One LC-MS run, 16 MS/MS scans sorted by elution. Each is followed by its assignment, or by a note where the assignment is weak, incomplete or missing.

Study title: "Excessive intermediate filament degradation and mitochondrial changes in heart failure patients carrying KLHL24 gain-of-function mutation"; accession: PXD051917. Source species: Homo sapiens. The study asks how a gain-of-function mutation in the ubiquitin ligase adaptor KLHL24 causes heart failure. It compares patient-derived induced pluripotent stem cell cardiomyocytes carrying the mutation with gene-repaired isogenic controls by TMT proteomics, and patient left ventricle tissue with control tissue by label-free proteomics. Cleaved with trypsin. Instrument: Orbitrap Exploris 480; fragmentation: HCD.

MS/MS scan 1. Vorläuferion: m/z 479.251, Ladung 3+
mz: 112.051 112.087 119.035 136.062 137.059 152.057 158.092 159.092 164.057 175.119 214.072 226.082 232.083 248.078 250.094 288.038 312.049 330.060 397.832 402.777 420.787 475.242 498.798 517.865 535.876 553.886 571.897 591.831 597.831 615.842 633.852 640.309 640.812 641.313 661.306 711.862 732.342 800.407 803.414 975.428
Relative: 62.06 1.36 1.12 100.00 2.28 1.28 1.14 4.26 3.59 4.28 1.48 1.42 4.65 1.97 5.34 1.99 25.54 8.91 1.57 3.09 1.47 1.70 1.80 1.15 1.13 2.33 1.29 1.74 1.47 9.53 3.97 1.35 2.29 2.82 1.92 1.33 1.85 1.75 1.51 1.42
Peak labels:
112.087	R-17 immonium
158.092	y1-17
159.092	W immonium
175.119	y1
475.242	y3
661.306	y5
732.342	y6
975.428	y8
Best candidate: [+304.2071]-RNEAGEWNR
How sure: 0.90
Matched intensity: 6%
Residues the ladder does not order: N2-E3, G5-E6, W7-N8

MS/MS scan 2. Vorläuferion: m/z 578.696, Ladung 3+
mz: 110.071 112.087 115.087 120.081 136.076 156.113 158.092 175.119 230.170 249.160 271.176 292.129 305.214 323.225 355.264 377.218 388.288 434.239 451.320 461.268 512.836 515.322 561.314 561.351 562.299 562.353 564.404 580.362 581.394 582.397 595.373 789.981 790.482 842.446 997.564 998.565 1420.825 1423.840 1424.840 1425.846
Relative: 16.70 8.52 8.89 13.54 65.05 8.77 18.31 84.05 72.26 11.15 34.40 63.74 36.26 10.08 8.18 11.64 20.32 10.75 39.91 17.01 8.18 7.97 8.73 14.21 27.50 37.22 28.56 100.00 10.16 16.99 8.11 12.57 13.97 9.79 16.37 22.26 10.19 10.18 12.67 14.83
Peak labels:
120.081	F immonium
305.214	intact tag
377.218	y5^2
451.320	y1
561.351	b5-18^2
595.373	y3
997.564	y7
Best candidate: [+304.2071]-K[+304.2071]PFSASGK[+304.2071]
How sure: 0.90
Matched intensity: 15%
Residues the ladder does not order: P2-F3, S4-A5, S6-G7

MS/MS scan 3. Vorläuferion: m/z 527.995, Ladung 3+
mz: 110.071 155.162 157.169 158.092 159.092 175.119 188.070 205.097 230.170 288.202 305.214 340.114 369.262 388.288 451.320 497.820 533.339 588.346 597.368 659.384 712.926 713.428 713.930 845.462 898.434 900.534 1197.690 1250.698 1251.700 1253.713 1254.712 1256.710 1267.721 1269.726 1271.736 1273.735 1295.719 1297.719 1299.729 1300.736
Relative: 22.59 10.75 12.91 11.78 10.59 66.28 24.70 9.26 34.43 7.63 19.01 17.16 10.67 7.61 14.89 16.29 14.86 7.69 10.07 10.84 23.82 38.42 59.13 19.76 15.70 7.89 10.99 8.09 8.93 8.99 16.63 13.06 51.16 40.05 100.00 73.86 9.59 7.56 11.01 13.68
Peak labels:
158.092	y1-17
159.092	W immonium
175.119	y1
288.202	y2
305.214	intact tag
369.262	b1^2
497.820	b3^2
533.339	b4^2
588.346	y5
597.368	b5^2
659.384	y6
845.462	y7
Best candidate: [+304.2071]-K[+304.2071]WAAQTIR
How sure: 0.99
Matched intensity: 23%
Residues the ladder does not order: none

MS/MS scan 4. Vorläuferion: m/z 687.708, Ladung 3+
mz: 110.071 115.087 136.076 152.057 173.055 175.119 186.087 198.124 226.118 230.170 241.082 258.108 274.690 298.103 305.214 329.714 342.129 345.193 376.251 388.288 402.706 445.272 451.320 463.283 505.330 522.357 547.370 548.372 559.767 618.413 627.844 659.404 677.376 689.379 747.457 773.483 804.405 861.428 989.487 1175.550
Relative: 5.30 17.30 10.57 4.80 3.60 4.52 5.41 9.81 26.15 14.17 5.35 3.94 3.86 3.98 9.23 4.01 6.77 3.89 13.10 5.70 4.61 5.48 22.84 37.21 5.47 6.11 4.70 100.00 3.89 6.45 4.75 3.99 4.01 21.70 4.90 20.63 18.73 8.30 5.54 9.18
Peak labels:
173.055	int(DG)
186.087	int(GQ)
198.124	int(PQ-28)
226.118	int(PQ)
258.108	int(QE)
274.690	y2^2
305.214	intact tag
342.129	int(PED)
376.251	b1
445.272	b2-18
451.320	y1
463.283	b2
548.372	y2
659.404	y3-17
689.379	b4
773.483	y4
804.405	b5
861.428	b6
989.487	b7
1175.550	b9
Best candidate: [+304.2071]-ASPEDGQEGLPQPK[+304.2071]
How sure: 0.99
Matched intensity: 73%
Residues the ladder does not order: P3-E4, E8-G9, P11-Q12

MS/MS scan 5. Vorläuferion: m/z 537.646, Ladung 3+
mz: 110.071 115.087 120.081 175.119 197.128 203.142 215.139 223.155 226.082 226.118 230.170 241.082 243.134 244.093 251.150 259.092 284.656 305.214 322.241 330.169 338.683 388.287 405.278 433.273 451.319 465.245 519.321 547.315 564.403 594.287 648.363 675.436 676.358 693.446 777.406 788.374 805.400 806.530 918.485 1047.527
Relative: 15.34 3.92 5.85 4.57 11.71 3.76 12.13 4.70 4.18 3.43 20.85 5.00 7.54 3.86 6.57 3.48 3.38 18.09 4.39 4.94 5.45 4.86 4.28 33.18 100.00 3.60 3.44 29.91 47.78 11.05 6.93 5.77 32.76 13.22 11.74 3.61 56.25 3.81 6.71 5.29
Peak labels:
215.139	int(EL-28)
226.082	int(NE-18)
241.082	int(EE-18)
243.134	int(EL)
244.093	int(NE)
259.092	int(EE)
305.214	intact tag
405.278	a1
433.273	b1
451.319	y1
519.321	a2
547.315	b2
564.403	y2
648.363	a3
675.436	y3-18
676.358	b3
693.446	y3
777.406	a4
788.374	b4-17
805.400	b4
806.530	y4
918.485	b5
1047.527	b6
Best candidate: [+304.2071]-QNEELEIK[+304.2071]
How sure: 0.99
Matched intensity: 78%
Residues the ladder does not order: none

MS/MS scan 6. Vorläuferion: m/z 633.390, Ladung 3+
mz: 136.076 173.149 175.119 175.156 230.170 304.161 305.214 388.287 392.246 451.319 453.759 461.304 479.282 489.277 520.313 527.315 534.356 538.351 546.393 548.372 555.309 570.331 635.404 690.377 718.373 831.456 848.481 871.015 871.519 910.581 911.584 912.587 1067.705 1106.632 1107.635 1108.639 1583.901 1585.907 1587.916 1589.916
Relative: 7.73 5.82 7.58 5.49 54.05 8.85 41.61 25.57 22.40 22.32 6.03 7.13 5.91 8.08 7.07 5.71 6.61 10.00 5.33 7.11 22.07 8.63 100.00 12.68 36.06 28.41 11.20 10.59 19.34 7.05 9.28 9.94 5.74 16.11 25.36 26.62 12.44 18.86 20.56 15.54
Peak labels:
136.076	Y immonium
305.214	intact tag
392.246	b1
451.319	y1
527.315	a2
534.356	y4^2
538.351	y2
546.393	int(LK[+304.2071])
555.309	b2
635.404	y3
690.377	a3
718.373	b3
831.456	b4
1067.705	y4
Best candidate: [+304.2071]-SYYLK[+304.2071]PSK[+304.2071]
How sure: 0.99
Matched intensity: 48%
Residues the ladder does not order: none

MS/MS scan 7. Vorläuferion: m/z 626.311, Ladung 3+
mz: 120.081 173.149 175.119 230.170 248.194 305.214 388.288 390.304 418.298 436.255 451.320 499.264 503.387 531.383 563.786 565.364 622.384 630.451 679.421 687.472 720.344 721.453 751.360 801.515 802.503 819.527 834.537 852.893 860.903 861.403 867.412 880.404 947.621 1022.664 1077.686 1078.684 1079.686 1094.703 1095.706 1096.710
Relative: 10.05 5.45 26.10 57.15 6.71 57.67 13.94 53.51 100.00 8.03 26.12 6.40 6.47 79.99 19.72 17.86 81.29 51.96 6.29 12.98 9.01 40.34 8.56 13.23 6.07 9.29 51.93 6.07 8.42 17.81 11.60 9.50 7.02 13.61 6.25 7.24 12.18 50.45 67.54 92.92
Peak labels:
120.081	F immonium
175.119	y1
305.214	intact tag
436.255	b1
499.264	y7^2
563.786	y8^2
720.344	y5-17
751.360	b4
867.412	y6-17
880.404	b5
Best candidate: [+304.2071]-MAEDELFNRYER
How sure: 0.90
Matched intensity: 15%
Residues the ladder does not order: A2-D4, L6-E11

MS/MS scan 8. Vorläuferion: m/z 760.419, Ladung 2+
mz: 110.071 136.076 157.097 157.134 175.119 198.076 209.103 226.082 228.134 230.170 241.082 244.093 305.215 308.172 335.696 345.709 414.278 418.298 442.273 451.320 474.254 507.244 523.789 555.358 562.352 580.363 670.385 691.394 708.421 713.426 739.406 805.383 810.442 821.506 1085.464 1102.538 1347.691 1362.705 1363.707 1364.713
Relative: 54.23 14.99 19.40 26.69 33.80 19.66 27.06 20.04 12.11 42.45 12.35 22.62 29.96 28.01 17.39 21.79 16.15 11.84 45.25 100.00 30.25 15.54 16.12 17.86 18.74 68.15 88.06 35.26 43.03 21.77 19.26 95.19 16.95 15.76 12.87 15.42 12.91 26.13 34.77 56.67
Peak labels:
175.119	y1
305.215	intact tag
418.298	b1
562.352	b3
1102.538	y10
Best candidate: [+304.2071]-LSGPSVEELER
How sure: 0.90
Matched intensity: 9%
Residues the ladder does not order: S2-G3, P4-E10

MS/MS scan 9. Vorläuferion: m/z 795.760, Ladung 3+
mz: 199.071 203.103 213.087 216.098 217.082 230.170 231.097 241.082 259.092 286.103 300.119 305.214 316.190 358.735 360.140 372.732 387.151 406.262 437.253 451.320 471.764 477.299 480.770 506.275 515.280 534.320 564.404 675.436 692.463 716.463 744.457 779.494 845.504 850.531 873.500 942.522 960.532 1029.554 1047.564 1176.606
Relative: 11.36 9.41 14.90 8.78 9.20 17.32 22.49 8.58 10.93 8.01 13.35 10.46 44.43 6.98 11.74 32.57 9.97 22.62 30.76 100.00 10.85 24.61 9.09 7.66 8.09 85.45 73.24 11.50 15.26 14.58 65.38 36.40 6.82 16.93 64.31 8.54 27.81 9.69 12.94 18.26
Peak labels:
199.071	int(ES-18)
203.103	int(ET-28)
213.087	int(ET-18)
216.098	int(SQ)
217.082	int(ES)
231.097	int(ET)
241.082	int(EE-18)
259.092	int(EE)
305.214	intact tag
360.140	int(ETE)
406.262	b1
451.320	y1
477.299	b2
534.320	b3
564.404	y2
675.436	y3-17
692.463	y3
716.463	a5
744.457	b5
779.494	y4
845.504	a6
850.531	y5
873.500	b6
942.522	b7-18
960.532	b7
1029.554	b8-18
1047.564	b8
1176.606	b9
Best candidate: [+304.2071]-TAGPLESSETEEASQLK[+304.2071]
How sure: 0.99
Matched intensity: 79%
Residues the ladder does not order: P4-L5, T10-E12

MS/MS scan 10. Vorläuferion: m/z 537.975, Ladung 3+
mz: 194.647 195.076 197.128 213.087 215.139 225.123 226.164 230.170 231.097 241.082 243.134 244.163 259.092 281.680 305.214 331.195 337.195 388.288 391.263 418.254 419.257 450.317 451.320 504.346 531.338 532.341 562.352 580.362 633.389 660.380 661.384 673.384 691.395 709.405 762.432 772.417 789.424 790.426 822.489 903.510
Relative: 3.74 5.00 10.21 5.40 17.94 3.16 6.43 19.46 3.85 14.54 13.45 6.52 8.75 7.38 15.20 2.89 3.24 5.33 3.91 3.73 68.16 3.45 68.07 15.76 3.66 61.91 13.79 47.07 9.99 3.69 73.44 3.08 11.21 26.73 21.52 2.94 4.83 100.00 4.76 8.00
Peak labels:
215.139	int(LE-28)
225.123	int(LE-18)
226.164	y1^2
231.097	int(EE-28)
241.082	int(EE-18)
243.134	int(LE)
259.092	int(EE)
281.680	y2-18^2
305.214	intact tag
391.263	a1
419.257	b1
451.320	y1
504.346	a2
532.341	b2
562.352	y2-18
580.362	y2
633.389	a3
661.384	b3
691.395	y3-18
709.405	y3
762.432	a4
772.417	b4-18
790.426	b4
822.489	y4
903.510	b5
Best candidate: [+304.2071]-NLEELEEK[+304.2071]
How sure: 0.99
Matched intensity: 88%
Residues the ladder does not order: none

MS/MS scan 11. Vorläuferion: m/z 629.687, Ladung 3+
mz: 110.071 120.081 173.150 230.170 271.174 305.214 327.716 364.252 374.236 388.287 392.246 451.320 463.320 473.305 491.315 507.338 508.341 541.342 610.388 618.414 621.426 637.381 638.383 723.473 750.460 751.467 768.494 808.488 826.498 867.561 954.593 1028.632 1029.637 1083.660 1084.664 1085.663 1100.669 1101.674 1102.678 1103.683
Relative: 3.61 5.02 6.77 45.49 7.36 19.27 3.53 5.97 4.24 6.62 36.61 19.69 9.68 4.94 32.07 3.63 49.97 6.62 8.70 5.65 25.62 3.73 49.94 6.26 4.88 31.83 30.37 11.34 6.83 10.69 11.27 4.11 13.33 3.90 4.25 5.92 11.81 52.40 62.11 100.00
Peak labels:
110.071	H immonium
120.081	F immonium
271.174	b2^2
305.214	intact tag
327.716	b3^2
392.246	b4-18^2
451.320	y1
541.342	b2
Best candidate: [+304.2071]-VHLFQYPC[+57.0215]SK[+304.2071]
How sure: 0.45

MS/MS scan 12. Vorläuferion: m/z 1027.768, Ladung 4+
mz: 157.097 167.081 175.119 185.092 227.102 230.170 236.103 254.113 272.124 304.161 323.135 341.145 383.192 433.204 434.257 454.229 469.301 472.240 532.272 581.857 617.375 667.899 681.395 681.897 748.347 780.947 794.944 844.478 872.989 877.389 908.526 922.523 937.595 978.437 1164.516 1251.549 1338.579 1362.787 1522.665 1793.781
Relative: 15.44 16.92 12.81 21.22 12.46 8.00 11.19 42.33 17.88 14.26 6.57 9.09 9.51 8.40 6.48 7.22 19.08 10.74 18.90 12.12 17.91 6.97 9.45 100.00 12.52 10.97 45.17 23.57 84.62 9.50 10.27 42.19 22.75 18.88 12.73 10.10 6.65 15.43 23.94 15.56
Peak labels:
157.097	int(VG)
167.081	int(PS-18)
175.119	y1
185.092	int(PS)
227.102	int(EP)
254.113	int(AAE-18)
272.124	int(AAE)
304.161	y2
383.192	int(PEVG)
433.204	y3
434.257	b1
469.301	b3^2
472.240	int(PSSLS)
532.272	y4
581.857	b6^2
617.375	b7^2
681.897	b8^2
748.347	y6
794.944	b10^2
844.478	b11^2
872.989	b12^2
877.389	y7
922.523	b13^2
937.595	b3
978.437	y8
1164.516	y9
1251.549	y10
1338.579	y11
1362.787	b8
1522.665	y13
1793.781	y16
Best candidate: [+304.2071]-EAK[+304.2071]PGAAEPEVGVPSSLSPSSPSSSWTETDVEER
How sure: 0.99
Matched intensity: 90%
Residues the ladder does not order: A2-K3, P4-A6, P9-E10, P14-S18, P19-S21, P22-S23, T29-D30

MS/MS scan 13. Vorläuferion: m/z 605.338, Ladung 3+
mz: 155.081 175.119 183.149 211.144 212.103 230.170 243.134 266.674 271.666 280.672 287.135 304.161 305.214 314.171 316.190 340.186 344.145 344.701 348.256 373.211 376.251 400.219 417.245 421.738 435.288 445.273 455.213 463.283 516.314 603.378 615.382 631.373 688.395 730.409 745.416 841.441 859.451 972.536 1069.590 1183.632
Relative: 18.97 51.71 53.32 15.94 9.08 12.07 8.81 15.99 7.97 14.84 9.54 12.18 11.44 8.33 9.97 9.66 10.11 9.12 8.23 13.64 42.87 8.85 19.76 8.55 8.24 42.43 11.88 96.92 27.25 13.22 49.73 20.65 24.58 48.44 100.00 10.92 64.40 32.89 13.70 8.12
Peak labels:
155.081	int(GP)
175.119	y1
183.149	int(PL-28)
211.144	int(PL)
212.103	int(GGP)
243.134	int(LE)
287.135	y2-17
304.161	y2
305.214	intact tag
314.171	int(DVV)
340.186	int(PLE)
344.145	int(EDV)
348.256	a1
376.251	b1
400.219	y3-17
417.245	y3
435.288	a2
445.273	b2-18
455.213	int(PLED)
463.283	b2
516.314	y4
603.378	a4
615.382	y5
631.373	b4
688.395	b5
730.409	y6
745.416	b6
841.441	y7-18
859.451	y7
972.536	y8
1069.590	y9
1183.632	y11
Best candidate: [+304.2071]-ASPAGGPLEDVVIER
How sure: 0.99
Matched intensity: 90%
Residues the ladder does not order: P3-A4

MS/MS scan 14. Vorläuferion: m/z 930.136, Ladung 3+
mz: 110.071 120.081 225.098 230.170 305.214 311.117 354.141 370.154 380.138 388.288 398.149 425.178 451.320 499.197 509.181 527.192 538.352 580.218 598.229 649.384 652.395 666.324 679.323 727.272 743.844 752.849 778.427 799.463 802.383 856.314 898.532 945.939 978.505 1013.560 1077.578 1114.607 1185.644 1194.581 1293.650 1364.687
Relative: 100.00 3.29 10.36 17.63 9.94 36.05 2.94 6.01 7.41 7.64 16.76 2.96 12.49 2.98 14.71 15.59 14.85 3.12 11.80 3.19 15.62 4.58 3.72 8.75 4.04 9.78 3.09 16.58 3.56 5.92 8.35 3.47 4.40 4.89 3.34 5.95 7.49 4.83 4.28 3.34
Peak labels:
110.071	H immonium
120.081	F immonium
225.098	int(HS)
305.214	intact tag
311.117	b2
354.141	int(HSE)
370.154	a3
380.138	b3-18
398.149	b3
425.178	int(HSEA)
451.320	y1
499.197	a4
509.181	b4-18
527.192	b4
538.352	y2
580.218	b5-18
598.229	b5
649.384	int(ESK[+304.2071])
652.395	y3
679.323	b9-18^2
727.272	b6
743.844	b10-18^2
752.849	b10^2
778.427	int(EESK[+304.2071])
799.463	y4
802.383	b11^2
856.314	b7
898.532	y5
945.939	b14^2
1013.560	y6
1114.607	y7
1185.644	y8
Best candidate: [+42.0106]-MHSEAEESK[+304.2071]EVATDVFNSK[+304.2071]
How sure: 0.99
Matched intensity: 88%
Residues the ladder does not order: M1-H2, S8-E10

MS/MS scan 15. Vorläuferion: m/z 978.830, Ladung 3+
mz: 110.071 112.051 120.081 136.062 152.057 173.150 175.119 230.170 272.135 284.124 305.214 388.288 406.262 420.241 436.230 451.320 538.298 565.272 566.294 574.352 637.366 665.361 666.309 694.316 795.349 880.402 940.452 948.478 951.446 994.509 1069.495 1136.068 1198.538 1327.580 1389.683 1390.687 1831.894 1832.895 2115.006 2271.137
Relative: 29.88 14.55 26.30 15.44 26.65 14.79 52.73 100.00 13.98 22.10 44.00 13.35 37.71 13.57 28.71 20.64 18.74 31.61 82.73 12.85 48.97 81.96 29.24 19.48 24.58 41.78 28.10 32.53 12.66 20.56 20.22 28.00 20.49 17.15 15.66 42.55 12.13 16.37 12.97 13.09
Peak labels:
120.081	F immonium
175.119	y1
272.135	y2-17
284.124	int(PAD)
305.214	intact tag
406.262	b1
436.230	y3
538.298	a2
565.272	y4
566.294	b2
637.366	a3
665.361	b3
694.316	y5
940.452	y7
948.478	b6
1069.495	y8
1198.538	y9
1327.580	y10
Best candidate: [+304.2071]-TC[+57.0215]VPADINK[+304.2071]EEEFVEEFNR
How sure: 0.99
Matched intensity: 54%
Residues the ladder does not order: P4-D6, I7-K9, F13-V14, F17-N18

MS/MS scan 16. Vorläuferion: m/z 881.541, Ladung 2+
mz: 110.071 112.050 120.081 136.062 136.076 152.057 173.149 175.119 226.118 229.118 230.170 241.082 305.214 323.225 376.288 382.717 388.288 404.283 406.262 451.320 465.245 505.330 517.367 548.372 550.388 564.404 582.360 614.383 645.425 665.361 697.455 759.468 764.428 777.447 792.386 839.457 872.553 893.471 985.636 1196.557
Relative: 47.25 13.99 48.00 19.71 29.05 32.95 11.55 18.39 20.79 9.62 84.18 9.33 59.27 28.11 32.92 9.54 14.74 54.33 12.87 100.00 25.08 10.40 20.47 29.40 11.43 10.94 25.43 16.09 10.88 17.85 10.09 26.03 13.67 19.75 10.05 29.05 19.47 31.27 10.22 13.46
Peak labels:
136.076	Y immonium
305.214	intact tag
376.288	a1
404.283	b1
451.320	y1
517.367	b2
614.383	y2
645.425	b3
759.468	b4
777.447	y3
872.553	b5
985.636	b6
Best candidate: [+304.2071]-VIQNIIYYK[+304.2071]
How sure: 0.99
Matched intensity: 39%
Residues the ladder does not order: none